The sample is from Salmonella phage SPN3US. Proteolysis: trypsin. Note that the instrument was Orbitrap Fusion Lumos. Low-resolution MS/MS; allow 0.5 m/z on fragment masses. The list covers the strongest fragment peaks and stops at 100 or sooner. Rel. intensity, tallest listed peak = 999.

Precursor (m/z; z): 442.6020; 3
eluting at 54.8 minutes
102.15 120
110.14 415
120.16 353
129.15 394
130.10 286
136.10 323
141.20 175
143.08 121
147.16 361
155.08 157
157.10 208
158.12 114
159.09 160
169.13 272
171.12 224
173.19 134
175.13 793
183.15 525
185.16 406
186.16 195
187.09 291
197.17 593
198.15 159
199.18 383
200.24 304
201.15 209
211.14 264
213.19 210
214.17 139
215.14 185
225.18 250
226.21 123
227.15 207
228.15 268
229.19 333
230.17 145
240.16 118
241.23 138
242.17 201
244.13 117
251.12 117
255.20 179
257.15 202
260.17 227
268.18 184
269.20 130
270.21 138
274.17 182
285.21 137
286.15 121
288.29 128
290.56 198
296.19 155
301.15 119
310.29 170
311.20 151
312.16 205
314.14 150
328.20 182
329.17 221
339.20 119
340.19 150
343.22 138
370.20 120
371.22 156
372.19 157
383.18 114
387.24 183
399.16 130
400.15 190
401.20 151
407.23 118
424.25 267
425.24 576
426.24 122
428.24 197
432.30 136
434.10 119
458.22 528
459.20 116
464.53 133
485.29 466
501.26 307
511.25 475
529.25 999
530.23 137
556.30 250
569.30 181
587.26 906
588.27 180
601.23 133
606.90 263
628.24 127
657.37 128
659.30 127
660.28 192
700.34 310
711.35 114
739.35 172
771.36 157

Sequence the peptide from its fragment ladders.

At charge 3+, a precursor m/z of 442.6020 gives a neutral mass of 1324.784 Da.

y series from the C-terminal end, starting value H2O + H+ (19.018):
y1 175.13: +156.11 = R
y2 274.17: +99.04 = V
y3 387.24: +113.07 = L/I
y4 458.22: +70.98 = A
y5 587.26: +129.04 = E
y6 700.34: +113.08 = L/I
Last y -> MH+ (whole peptide): 625.45 = residues not identified by this step

Take a proton (1.007) as the start and read the b series from the N-terminus:
b2 270.21: +269.20 = a mass that would fit L/I + R
b3 371.22: +101.01 = T
b4 428.24: +57.02 = G
b5 529.25: +101.01 = T
b7 739.35: +210.10 = a mass that would fit L/I + P

Joining the ladders at b 529.25 and y 700.34: 97.21 = P

Combined: [269.20 Da]TGTPLEALVR. These steps give only the mass of each gap. Each L may be isoleucine.

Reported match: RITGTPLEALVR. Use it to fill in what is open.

- RI: calculated 269.185, observed 269.20
Total: 1324.783 Da calculated, 1324.784 Da from the precursor.

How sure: very high, 99%
Assigned peaks: y1 = 175.13; a2 = 242.17; b2 = 270.21; y2 = 274.17; a3 = 343.22; b7++ or y3-NH3 = 370.20; b3 = 371.22; y3 = 387.24; y7++ = 399.16; b4 = 428.24; y4 = 458.22; y4 isotope = 459.20; b5-H2O = 511.25; b5 = 529.25; b5 isotope = 530.23; y5-H2O = 569.30; y5 = 587.26; y5 isotope = 588.27; y6 = 700.34; b7 = 739.35